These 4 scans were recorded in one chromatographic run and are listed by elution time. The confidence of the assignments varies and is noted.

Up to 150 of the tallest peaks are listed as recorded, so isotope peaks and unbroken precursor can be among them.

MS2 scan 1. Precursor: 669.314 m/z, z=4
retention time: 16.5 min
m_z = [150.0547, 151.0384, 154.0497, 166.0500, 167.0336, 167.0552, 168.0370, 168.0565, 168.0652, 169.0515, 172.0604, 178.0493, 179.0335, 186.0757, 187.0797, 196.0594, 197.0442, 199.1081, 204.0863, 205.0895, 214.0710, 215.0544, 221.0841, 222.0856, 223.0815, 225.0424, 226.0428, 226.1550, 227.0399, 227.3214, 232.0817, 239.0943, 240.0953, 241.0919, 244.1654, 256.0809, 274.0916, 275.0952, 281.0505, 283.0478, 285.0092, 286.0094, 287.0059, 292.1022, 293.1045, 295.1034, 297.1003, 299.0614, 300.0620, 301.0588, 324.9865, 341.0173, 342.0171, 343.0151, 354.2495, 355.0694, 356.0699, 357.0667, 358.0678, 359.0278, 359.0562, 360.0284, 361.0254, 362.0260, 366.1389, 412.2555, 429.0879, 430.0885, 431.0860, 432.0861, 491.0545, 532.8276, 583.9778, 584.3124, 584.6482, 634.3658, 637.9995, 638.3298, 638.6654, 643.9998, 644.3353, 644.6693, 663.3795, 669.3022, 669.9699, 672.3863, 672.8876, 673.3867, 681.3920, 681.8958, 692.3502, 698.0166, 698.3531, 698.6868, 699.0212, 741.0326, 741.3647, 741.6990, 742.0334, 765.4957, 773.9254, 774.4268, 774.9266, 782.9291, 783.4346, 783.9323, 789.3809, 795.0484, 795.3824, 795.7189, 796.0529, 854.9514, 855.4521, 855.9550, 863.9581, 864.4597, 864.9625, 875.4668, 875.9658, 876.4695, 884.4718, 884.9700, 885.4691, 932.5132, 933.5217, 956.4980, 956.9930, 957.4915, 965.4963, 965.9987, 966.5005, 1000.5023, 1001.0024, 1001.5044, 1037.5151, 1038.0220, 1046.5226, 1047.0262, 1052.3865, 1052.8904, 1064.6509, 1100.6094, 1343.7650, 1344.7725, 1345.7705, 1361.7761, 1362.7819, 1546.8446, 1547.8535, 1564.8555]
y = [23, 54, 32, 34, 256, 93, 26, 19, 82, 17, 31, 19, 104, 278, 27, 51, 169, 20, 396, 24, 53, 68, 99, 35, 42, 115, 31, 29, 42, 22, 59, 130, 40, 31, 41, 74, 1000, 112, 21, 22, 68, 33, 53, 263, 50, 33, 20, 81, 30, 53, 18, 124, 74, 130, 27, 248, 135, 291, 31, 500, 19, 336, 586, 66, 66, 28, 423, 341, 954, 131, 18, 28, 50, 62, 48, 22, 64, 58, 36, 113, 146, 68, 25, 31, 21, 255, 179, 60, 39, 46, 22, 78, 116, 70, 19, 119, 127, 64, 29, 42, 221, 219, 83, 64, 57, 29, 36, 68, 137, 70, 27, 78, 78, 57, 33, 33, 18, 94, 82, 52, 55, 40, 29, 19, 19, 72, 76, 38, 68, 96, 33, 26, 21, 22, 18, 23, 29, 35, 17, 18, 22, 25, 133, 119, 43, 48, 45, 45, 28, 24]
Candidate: no peptide assigned

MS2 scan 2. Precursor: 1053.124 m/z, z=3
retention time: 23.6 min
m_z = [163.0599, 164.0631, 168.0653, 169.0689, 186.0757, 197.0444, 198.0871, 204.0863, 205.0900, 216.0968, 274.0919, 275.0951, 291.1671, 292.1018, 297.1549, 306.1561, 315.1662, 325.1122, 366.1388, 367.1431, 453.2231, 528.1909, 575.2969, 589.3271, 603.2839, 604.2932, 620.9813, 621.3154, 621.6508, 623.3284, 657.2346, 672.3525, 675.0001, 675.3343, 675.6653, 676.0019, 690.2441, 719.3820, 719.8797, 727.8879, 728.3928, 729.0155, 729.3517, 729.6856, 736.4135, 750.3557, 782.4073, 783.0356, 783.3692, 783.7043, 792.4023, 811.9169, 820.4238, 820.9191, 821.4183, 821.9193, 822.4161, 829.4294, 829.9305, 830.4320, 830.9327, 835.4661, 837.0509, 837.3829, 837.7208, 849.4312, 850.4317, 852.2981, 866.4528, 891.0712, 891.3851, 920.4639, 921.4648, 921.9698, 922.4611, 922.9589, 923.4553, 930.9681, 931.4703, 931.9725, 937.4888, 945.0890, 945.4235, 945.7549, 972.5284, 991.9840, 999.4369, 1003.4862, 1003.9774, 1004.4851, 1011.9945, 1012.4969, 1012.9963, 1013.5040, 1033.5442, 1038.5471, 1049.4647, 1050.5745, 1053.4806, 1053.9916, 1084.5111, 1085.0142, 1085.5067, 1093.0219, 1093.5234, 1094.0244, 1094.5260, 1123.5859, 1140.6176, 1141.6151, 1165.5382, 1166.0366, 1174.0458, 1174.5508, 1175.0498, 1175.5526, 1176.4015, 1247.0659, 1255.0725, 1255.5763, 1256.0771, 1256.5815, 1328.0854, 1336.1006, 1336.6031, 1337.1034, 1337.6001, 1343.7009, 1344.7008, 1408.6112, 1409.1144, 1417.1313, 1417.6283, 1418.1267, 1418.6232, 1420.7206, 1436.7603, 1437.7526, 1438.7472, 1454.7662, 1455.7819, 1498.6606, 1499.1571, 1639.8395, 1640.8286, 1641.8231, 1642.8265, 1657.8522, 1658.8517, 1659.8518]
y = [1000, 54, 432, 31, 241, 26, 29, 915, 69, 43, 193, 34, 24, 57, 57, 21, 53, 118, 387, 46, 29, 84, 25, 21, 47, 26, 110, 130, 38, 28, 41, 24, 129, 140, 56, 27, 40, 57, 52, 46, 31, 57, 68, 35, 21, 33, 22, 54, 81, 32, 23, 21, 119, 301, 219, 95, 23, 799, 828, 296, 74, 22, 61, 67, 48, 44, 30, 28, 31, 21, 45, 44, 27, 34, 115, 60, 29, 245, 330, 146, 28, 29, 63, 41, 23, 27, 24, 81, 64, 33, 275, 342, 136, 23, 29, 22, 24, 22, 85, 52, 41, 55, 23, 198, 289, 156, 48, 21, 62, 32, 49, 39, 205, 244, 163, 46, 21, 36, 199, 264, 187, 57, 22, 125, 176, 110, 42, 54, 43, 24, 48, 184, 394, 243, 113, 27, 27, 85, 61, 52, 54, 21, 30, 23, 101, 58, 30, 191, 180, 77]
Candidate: QSVPAHFVALNGSK plus an N-glycan near 1703 Da; its composition is open
Match probability: 90%
What each peak is: HexNAc-2H2O oxonium 168.0653, HexNAc-2H2O oxonium isotope 169.0689, HexNAc-H2O oxonium 186.0757, b2-H2O 198.0871, HexNAc oxonium 204.0863, HexNAc oxonium isotope 205.0900, b2 216.0968, y3 291.1671, b3-H2O 297.1549, int PAH 306.1561, b3 315.1662, HexHexNAc oxonium 366.1388, HexHexNAc oxonium isotope 367.1431, int PAHF 453.2231, Hex2HexNAc oxonium 528.1909, y6 589.3271, b6-NH3 603.2839, Y2³⁺ 620.9813, Y2³⁺ isotope 621.3154, Y2³⁺ 2nd isotope 621.6508, int PAHFVA 623.3284, Y3³⁺ 675.0001, Y3³⁺ isotope 675.3343, Y3³⁺ 2nd isotope 675.6653, Y3³⁺ 3rd isotope 676.0019, Y0²⁺ 727.8879, Y0²⁺ isotope 728.3928, Y4³⁺ 729.0155, Y4³⁺ isotope 729.3517, Y4³⁺ 2nd isotope 729.6856, b7-NH3 750.3557, Y5³⁺ 783.0356, Y5³⁺ isotope 783.3692, Y5³⁺ 2nd isotope 783.7043, Y1²⁺ 829.4294, Y1²⁺ isotope 829.9305, Y1²⁺ 2nd isotope 830.4320, Y1²⁺ 3rd isotope 830.9327, y8 835.4661, b8-NH3 849.4312, b8-NH3 isotope 850.4317, b8 866.4528, b9-NH3 920.4639, b9-NH3 isotope 921.4648, Y2²⁺ 930.9681, Y2²⁺ isotope 931.4703, Y2²⁺ 2nd isotope 931.9725, b9 937.4888, y9 972.5284, Y3²⁺ 1011.9945, Y3²⁺ isotope 1012.4969, Y3²⁺ 2nd isotope 1012.9963, Y3²⁺ 3rd isotope 1013.5040, b10-NH3 1033.5442, b10 1050.5745, Y4²⁺ 1093.0219, Y4²⁺ isotope 1093.5234, Y4²⁺ 2nd isotope 1094.0244, Y4²⁺ 3rd isotope 1094.5260, y11-NH3 1123.5859, y11 1140.6176, y11 isotope 1141.6151, Y5²⁺ 1174.0458, Y5²⁺ isotope 1174.5508, Y5²⁺ 2nd isotope 1175.0498, Y5²⁺ 3rd isotope 1175.5526, Y0 1454.7662, Y0 isotope 1455.7819, Y1 1657.8522, Y1 isotope 1658.8517, Y1 2nd isotope 1659.8518

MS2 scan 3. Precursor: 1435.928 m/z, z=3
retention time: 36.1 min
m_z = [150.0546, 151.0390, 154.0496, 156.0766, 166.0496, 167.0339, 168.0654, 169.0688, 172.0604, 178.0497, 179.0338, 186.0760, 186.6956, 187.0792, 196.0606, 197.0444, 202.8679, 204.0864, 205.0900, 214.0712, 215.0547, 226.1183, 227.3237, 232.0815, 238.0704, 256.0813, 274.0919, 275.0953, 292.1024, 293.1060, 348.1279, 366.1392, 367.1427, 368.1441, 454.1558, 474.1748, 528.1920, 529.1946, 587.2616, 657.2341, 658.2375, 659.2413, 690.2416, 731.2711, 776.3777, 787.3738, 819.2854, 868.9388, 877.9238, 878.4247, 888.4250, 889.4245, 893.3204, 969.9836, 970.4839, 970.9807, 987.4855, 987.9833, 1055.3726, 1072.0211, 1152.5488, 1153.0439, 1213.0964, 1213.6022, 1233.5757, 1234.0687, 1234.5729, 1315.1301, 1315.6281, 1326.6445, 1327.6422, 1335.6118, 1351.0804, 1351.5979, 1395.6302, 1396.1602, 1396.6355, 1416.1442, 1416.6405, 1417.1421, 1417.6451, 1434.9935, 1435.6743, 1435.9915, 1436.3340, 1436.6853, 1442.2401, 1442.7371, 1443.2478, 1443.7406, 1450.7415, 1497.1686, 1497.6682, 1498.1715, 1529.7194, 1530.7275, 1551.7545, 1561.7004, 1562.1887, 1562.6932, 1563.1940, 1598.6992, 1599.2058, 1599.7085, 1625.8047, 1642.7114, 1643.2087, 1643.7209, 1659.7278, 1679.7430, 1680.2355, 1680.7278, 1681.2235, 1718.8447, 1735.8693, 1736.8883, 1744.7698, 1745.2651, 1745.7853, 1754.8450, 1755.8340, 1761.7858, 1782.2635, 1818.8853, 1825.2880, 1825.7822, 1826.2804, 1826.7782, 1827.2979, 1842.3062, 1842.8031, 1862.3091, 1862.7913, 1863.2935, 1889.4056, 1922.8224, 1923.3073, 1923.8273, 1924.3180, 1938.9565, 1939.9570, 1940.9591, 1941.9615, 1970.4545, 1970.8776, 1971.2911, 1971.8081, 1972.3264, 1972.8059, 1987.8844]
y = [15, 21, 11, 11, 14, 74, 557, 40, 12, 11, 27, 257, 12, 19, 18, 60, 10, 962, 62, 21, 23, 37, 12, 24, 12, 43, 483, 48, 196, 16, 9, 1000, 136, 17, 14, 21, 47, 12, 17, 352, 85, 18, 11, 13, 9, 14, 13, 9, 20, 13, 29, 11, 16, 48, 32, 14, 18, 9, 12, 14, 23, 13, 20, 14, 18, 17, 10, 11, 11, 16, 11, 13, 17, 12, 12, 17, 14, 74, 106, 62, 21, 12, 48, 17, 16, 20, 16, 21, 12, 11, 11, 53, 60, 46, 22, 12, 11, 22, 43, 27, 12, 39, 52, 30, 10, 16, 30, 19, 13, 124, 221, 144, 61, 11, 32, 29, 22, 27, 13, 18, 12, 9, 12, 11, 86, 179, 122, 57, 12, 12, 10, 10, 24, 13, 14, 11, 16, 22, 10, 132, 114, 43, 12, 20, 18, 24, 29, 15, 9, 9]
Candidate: ALPQPQN[+2569.9046]VTSLLGC[+57.0215]TH
Match probability: 90%
Formula: C172H281N29O95S
Order not shown by the fragments: A1-L2, P3-Q4, P5-N7, S10-L11, G13-T15
What each peak is: y1 156.0766, HexNAc-2H2O oxonium 168.0654, HexNAc-2H2O oxonium isotope 169.0688, HexNAc-H2O oxonium 186.0760, HexNAc-H2O oxonium isotope 187.0792, HexNAc oxonium 204.0864, HexNAc oxonium isotope 205.0900, int PQ 226.1183, NeuAc-H2O oxonium 274.0919, NeuAc-H2O oxonium isotope 275.0953, NeuAc oxonium 292.1024, NeuAc oxonium isotope 293.1060, HexHexNAc oxonium 366.1392, HexHexNAc oxonium isotope 367.1427, HexHexNAc oxonium 2nd isotope 368.1441, y4 474.1748, Hex2HexNAc oxonium 528.1920, Hex2HexNAc oxonium isotope 529.1946, y5 587.2616, HexHexNAcNeuAc oxonium 657.2341, HexHexNAcNeuAc oxonium isotope 658.2375, HexHexNAcNeuAc oxonium 2nd isotope 659.2413, y7 787.3738, y8 888.4250, y8 isotope 889.4245, Y1²⁺ 969.9836, Y1²⁺ isotope 970.4839, Y1²⁺ 2nd isotope 970.9807, y9 987.4855, Y3²⁺ 1152.5488, Y3²⁺ isotope 1153.0439, Y4²⁺ 1233.5757, Y4²⁺ isotope 1234.0687, Y4²⁺ 2nd isotope 1234.5729, y12 1326.6445, y12 isotope 1327.6422, y14 1551.7545, Y0 1735.8693, Y1 1938.9565, Y1 isotope 1939.9570, Y1 2nd isotope 1940.9591, Y1 3rd isotope 1941.9615

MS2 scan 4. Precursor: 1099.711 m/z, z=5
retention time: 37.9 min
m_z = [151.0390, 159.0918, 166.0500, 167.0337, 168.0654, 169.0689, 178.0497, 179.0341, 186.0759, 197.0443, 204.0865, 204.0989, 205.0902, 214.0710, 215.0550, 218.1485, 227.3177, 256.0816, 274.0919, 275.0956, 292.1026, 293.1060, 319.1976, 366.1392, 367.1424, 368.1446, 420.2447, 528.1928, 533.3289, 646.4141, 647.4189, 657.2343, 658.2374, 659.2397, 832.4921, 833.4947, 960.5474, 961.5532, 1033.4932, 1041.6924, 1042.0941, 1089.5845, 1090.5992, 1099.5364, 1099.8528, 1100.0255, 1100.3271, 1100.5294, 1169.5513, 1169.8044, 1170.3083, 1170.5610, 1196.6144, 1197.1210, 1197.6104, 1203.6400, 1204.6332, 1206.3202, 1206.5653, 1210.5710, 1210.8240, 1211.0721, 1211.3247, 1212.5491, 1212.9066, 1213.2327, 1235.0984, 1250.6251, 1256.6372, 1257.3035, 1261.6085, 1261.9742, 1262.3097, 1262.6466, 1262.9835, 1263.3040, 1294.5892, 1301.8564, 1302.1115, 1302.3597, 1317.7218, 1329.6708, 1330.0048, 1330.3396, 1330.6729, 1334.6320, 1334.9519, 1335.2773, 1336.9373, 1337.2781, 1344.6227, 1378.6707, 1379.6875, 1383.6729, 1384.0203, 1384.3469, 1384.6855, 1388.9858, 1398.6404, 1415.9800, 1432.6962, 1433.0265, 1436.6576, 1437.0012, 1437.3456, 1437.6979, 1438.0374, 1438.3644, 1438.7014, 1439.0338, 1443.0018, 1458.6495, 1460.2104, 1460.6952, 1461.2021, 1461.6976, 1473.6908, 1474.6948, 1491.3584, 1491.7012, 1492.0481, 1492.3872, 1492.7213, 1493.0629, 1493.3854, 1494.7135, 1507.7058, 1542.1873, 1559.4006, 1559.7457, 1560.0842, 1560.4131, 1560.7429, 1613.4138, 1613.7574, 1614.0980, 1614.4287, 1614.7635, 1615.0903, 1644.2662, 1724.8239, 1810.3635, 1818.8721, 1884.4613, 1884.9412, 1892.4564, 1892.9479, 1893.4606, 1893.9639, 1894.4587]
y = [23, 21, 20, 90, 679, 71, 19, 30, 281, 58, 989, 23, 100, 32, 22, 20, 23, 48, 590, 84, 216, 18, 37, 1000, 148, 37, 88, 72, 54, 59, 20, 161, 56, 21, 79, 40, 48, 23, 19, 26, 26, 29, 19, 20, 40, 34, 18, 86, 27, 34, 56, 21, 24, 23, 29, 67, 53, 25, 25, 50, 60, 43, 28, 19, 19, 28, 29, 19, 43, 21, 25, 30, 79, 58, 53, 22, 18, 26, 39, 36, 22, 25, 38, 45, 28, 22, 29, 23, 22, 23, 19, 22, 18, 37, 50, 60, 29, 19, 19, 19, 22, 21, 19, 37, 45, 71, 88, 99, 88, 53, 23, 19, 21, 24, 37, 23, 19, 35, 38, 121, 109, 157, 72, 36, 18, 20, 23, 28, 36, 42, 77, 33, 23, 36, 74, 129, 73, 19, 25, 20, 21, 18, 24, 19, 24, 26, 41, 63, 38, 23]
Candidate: GSFPWQAKMVSHHN[+1913.6770]LTTGATLINEQWLLTTAK
Match probability: 90%
Formula: C235H369N49O99S
Order not shown by the fragments: G1-M9, V10-I22, A31-K32
What each peak is: imm(W) 159.0918, HexNAc-2H2O oxonium 168.0654, HexNAc-2H2O oxonium isotope 169.0689, HexNAc-H2O oxonium 186.0759, HexNAc oxonium 204.0865, HexNAc oxonium isotope 205.0902, y2 218.1485, NeuAc-H2O oxonium 274.0919, NeuAc-H2O oxonium isotope 275.0956, NeuAc oxonium 292.1026, NeuAc oxonium isotope 293.1060, y3 319.1976, HexHexNAc oxonium 366.1392, HexHexNAc oxonium isotope 367.1424, HexHexNAc oxonium 2nd isotope 368.1446, y4 420.2447, Hex2HexNAc oxonium 528.1928, y5 533.3289, y6 646.4141, y6 isotope 647.4189, HexHexNAcNeuAc oxonium 657.2343, HexHexNAcNeuAc oxonium isotope 658.2374, HexHexNAcNeuAc oxonium 2nd isotope 659.2397, y7 832.4921, y7 isotope 833.4947, y8 960.5474, y8 isotope 961.5532, b9 1033.4932, y9 1089.5845, y10 1203.6400, y10 isotope 1204.6332, Y1³⁺ 1261.9742, Y1³⁺ isotope 1262.3097, Y1³⁺ 2nd isotope 1262.6466, Y1³⁺ 3rd isotope 1262.9835, Y2³⁺ 1329.6708, Y2³⁺ isotope 1330.0048, Y2³⁺ 2nd isotope 1330.3396, Y2³⁺ 3rd isotope 1330.6729, Y4³⁺ 1437.6979, Y4³⁺ isotope 1438.0374, Y4³⁺ 2nd isotope 1438.3644, Y4³⁺ 3rd isotope 1438.7014, Y5³⁺ 1491.7012, Y5³⁺ isotope 1492.0481, Y5³⁺ 2nd isotope 1492.3872, Y5³⁺ 3rd isotope 1492.7213, Y1²⁺ 1892.4564, Y1²⁺ isotope 1892.9479, Y1²⁺ 2nd isotope 1893.4606, Y1²⁺ 3rd isotope 1893.9639

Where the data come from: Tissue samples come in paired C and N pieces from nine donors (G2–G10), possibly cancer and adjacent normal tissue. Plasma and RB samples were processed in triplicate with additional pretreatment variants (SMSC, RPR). The sample: material: plasma. Proteins were proteolysed with trypsin. Fragmentation: HCD.